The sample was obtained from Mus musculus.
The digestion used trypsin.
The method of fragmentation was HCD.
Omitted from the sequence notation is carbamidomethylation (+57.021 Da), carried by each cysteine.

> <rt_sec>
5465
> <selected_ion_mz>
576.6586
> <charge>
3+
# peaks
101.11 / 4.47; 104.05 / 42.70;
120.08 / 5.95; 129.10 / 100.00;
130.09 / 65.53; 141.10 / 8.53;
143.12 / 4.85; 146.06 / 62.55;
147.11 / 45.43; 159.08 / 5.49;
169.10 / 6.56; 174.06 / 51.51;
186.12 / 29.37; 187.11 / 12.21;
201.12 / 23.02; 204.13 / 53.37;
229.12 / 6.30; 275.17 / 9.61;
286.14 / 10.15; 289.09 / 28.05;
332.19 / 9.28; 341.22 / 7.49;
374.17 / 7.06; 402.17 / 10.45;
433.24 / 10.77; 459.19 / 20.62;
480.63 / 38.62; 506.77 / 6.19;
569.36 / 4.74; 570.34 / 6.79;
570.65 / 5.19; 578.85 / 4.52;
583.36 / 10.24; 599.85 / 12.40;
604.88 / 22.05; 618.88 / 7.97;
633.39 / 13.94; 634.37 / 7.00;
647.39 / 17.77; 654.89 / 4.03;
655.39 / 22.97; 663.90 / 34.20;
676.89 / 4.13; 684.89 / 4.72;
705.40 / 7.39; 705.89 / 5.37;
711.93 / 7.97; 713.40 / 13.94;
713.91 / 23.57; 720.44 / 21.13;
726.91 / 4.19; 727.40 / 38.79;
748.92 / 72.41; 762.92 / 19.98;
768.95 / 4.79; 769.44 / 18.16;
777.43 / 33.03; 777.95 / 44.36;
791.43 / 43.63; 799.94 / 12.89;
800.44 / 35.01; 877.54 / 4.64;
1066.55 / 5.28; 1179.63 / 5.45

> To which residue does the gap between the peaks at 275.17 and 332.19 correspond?
Observed 57.02, residue mass 57.02, matched to glycine (G).

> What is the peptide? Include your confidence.
  (ac)-MDLGLAGRRALVTGAGK, almost certain

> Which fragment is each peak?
[(129.10, "y1-H2O+"), (130.09, "y1-NH3+"), (146.06, "a1+"), (204.13, "y2+"), (174.06, "b1+"), (147.11, "y1+"), (777.95, "y16++"), (791.43, "b16++"), (104.05, "immonium M"), (727.40, "b14++"), (480.63, "y15+++"), (663.90, "y14++"), (186.12, "y2-H2O+"), (289.09, "b2+"), (201.12, "int(VT)"), (655.39, "y14-NH3++"), (720.44, "y15++"), (459.19, "b4+"), (762.92, "b15++"), (769.44, "y16-NH3++"), (187.11, "y2-NH3+"), (433.24, "y5+"), (402.17, "b3+"), (286.14, "int(DLG)"), (275.17, "y3+"), (332.19, "y4+"), (711.93, "y15-NH3++"), (374.17, "a3+"), (570.34, "y12-NH3++"), (229.12, "int(DL)"), (506.77, "b9++"), (159.08, "int(TG)"), (1179.63, "b11-NH3+"), (1066.55, "b10-NH3+"), (570.65, "precursor-H2O+++"), (768.95, "y16-H2O++"), (578.85, "y12++"), (101.11, "immonium K"), (654.89, "y14-H2O++")]